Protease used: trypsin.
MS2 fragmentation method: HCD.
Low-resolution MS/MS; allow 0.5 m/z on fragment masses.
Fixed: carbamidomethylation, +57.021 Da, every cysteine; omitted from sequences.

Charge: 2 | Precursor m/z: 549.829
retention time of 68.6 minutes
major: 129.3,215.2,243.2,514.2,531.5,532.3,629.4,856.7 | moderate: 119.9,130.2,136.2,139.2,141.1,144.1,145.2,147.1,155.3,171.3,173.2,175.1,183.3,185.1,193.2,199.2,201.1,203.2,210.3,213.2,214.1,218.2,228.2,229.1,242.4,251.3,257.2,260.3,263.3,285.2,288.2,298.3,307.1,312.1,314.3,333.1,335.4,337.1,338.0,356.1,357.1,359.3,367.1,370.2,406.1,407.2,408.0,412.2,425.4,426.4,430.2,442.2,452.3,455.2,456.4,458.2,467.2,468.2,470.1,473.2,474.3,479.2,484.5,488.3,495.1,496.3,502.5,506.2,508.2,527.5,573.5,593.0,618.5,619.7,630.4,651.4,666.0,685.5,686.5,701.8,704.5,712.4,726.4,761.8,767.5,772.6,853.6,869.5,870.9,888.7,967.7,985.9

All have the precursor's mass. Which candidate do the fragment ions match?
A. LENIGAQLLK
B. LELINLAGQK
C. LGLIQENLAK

A, peptide LENIGAQLLK. Counting the matched b and y ions gives 10 for A, 7 for B and 5 for C.

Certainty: 0.99
Marked peaks:
129.3,y1-H2O
147.1,y1
215.2,a2
243.2,b2
260.3,y2
357.1,b3
442.2,a4
452.3,b4-H2O
470.1,b4
629.4,y6
726.4,b7
856.7,y8